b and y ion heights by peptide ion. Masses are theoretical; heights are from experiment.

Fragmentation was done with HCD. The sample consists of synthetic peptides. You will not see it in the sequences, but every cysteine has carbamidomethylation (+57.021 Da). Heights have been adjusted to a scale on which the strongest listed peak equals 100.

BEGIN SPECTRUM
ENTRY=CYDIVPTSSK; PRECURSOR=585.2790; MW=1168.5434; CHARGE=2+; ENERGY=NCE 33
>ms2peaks
• mass=147.113;height=4 y1
• mass=234.145;height=5 y2
• mass=321.177;height=12 y3
• mass=324.101;height=13 b2
• mass=422.225;height=5 y4
• mass=439.128;height=44 b3
• mass=519.277;height=100 y5
• mass=552.212;height=6 b4
• mass=618.346;height=30 y6
• mass=651.281;height=1 b5
• mass=731.430;height=12 y7
• mass=846.457;height=41 y8
• mass=1009.520;height=5 y9
END SPECTRUM

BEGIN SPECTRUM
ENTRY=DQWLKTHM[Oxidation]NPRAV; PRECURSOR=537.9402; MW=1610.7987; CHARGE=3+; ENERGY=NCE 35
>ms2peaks
• mass=118.086;height=6 y1
• mass=189.123;height=2 y2
• mass=221.642;height=2 y4++
• mass=244.093;height=100 b2
• mass=345.224;height=3 y3
• mass=352.181;height=3 y6++
• mass=420.711;height=23 y7++
• mass=430.172;height=14 b3
• mass=442.277;height=57 y4
• mass=455.233;height=6 b7++
• mass=471.235;height=30 y8++
• mass=528.750;height=1 b8++
• mass=535.282;height=58 y9++
• mass=543.256;height=3 b4
• mass=556.320;height=47 y5
• mass=591.824;height=56 y10++
• mass=684.864;height=64 y11++
• mass=703.356;height=27 y6
• mass=772.399;height=2 b6
• mass=840.414;height=16 y7
• mass=909.458;height=2 b7
• mass=941.462;height=23 y8
• mass=1069.557;height=7 y9
END SPECTRUM

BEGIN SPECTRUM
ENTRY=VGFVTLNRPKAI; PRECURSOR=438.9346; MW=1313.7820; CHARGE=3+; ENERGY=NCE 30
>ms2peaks
• mass=132.102;height=12 y1
• mass=157.097;height=21 b2
• mass=203.139;height=10 y2
• mass=304.166;height=27 b3
• mass=428.287;height=8 y4
• mass=456.785;height=51 y8++
• mass=506.319;height=42 y9++
• mass=579.853;height=17 y10++
• mass=584.388;height=8 y5
• mass=608.364;height=53 y11++
• mass=698.431;height=46 y6
• mass=731.409;height=8 b7
• mass=811.515;height=40 y7
• mass=912.562;height=100 y8
• mass=1011.631;height=18 y9
END SPECTRUM

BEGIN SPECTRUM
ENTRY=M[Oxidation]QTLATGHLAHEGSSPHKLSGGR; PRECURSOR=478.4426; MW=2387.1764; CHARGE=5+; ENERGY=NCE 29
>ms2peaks
• mass=175.119;height=6 y1
• mass=276.101;height=20 b2
• mass=284.500;height=4 y8+++
• mass=289.162;height=10 y3
• mass=309.190;height=21 y6++
• mass=376.194;height=68 y4
• mass=377.149;height=7 b3
• mass=377.720;height=8 y7++
• mass=426.246;height=24 y8++
• mass=428.703;height=4 b8++
• mass=436.212;height=3 b12+++
• mass=450.229;height=15 y13+++
• mass=455.219;height=3 b13+++
• mass=469.762;height=7 y9++
• mass=473.908;height=6 y14+++
• mass=484.230;height=4 b14+++
• mass=485.245;height=4 b9++
• mass=489.278;height=100 y5
• mass=511.602;height=15 y15+++
• mass=513.278;height=9 y10++
• mass=520.763;height=5 b10++
• mass=541.789;height=39 y11++
• mass=557.289;height=34 y16+++
• mass=561.270;height=3 b5
• mass=576.296;height=45 y17+++
• mass=589.293;height=6 b11++
• mass=606.310;height=29 y12++
• mass=609.978;height=41 y18+++
• mass=617.373;height=23 y6
• mass=633.658;height=61 y19+++
• mass=671.352;height=15 y20+++
• mass=674.839;height=15 y13++
• mass=710.358;height=22 y14++
• mass=754.432;height=5 y7
• mass=766.900;height=12 y15++
• mass=851.485;height=7 y8
• mass=1082.570;height=4 y11
END SPECTRUM

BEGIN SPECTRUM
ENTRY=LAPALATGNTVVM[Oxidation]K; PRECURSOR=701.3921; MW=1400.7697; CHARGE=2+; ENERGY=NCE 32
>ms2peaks
• mass=147.113;height=10 y1
• mass=185.128;height=20 b2
• mass=282.181;height=100 b3
• mass=294.148;height=42 y2
• mass=353.218;height=64 b4
• mass=393.217;height=38 y3
• mass=433.226;height=2 y8++
• mass=466.302;height=14 b5
• mass=468.745;height=1 y9++
• mass=492.285;height=9 y4
• mass=525.287;height=5 y10++
• mass=537.340;height=7 b6
• mass=593.333;height=9 y5
• mass=609.332;height=88 y12++
• mass=638.387;height=1 b7
• mass=644.850;height=4 y13++
• mass=707.376;height=9 y6
• mass=764.397;height=45 y7
• mass=809.452;height=1 b9
• mass=865.445;height=75 y8
• mass=936.482;height=84 y9
• mass=1049.566;height=44 y10
• mass=1120.603;height=21 y11
• mass=1217.656;height=11 y12
END SPECTRUM

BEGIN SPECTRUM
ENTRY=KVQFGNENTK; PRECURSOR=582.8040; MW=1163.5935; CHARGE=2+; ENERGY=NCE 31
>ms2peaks
• mass=147.113;height=47 y1
• mass=228.171;height=37 b2
• mass=248.160;height=37 y2
• mass=356.229;height=16 b3
• mass=362.203;height=32 y3
• mass=503.298;height=34 b4
• mass=662.310;height=63 y6
• mass=803.405;height=13 b7
• mass=809.379;height=100 y7
• mass=917.448;height=26 b8
• mass=937.437;height=90 y8
• mass=1036.506;height=95 y9
END SPECTRUM